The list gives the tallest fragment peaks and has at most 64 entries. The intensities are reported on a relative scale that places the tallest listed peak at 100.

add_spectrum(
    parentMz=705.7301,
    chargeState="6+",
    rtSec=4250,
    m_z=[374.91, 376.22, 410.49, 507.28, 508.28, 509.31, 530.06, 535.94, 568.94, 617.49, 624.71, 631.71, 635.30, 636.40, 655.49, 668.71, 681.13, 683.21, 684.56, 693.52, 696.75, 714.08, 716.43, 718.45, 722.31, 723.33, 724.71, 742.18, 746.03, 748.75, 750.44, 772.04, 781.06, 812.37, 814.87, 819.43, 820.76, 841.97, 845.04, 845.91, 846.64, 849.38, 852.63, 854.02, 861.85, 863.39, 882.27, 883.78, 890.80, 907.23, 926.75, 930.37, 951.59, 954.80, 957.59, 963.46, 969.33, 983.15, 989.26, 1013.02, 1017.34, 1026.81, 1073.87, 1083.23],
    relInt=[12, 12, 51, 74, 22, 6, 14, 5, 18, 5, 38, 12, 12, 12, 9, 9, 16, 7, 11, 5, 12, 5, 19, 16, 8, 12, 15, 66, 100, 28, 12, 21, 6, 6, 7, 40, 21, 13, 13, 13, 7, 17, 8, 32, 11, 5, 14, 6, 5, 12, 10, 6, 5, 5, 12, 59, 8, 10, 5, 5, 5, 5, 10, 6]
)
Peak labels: 376.22 [y1], 410.49 [b6^2], 507.28 [y2], 508.28 [y2 iso1], 635.30 [b4], 681.13 [y11^2], 693.52 [y4], 750.44 [y5], 781.06 [y13^2], 819.43 [b6], 849.38 [y6], 852.63 [b15^2], 957.59 [b17^2]
Call: (+229.16)-NSFGLAPAAPLQVHAPLSPNQTVEISLPLSTVGSVMK(+229.16)
Probability correct: 90%
Formula: C185[13C]8H316N46[15N]2O55S
Precursor error: +0.8 ppm
Intensity explained: 27%
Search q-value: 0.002
Protein's organism: Homo sapiens
Observed mass: 4228.337 Da

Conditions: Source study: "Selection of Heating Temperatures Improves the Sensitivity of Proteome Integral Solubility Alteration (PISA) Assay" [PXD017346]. The sample originates from Homo sapiens. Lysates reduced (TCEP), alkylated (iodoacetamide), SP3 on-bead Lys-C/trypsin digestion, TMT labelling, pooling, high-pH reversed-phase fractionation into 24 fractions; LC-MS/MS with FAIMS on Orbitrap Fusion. Sample conditions: material: cell line lysate. The digest was prepared with trypsin. The spectra come from Orbitrap Fusion, and fragmentation was by CID. Fragment m/z values are accurate only to about 0.5.